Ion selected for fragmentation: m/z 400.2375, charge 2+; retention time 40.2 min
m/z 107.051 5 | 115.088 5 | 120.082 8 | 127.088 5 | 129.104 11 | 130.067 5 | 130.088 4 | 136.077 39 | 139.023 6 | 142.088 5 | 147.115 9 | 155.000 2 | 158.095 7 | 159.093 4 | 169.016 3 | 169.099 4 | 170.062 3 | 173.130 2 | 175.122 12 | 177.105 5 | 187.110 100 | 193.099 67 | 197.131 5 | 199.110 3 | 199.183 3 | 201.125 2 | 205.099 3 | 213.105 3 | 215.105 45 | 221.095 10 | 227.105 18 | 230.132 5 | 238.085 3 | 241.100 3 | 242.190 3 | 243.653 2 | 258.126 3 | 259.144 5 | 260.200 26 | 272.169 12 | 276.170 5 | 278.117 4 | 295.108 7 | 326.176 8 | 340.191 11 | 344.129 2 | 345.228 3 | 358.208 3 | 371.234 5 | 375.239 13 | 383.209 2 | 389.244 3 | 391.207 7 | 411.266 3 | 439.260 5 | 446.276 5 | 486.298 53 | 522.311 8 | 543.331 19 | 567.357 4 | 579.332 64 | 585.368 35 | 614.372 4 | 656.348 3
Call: DVVPEIK
Confidence in the match: firm
Mods: none
Monoisotopic mass: 798.4487 Da
Precursor mass error: +14.7 ppm
Intensity explained: 44%
Bond coverage: 5 of 6
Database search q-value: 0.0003
Precursor neutral mass: 798.460 Da
Assigned peaks: 129.10 y1-18, 130.09 y1-17, 147.12 y1, 187.11 a2, 215.11 b2, 242.19 y2-18, 243.65 y4(2+), 260.20 y2, 326.18 int. VPE, 340.19 int. PEI, 371.23 y3-18, 389.24 y3, 439.26 int. VPEI, 486.30 y4, 567.36 y5-18, 585.37 y5
Probably co-isolated: GYGFVTR, 2+, precursor 400.21. Ions: 175.12 y1, 221.10 b2, 276.17 y2, 278.12 b3, 375.24 y3, 522.31 y4, 579.33 y5

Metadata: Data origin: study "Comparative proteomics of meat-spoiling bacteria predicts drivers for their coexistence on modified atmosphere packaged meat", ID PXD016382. Sample details: material: bacterial cells; medium: meat simulation medium; time: exponential growth phase. The proteins had been digested by trypsin. Instrument and fragmentation method: Q Exactive HF-X, HCD.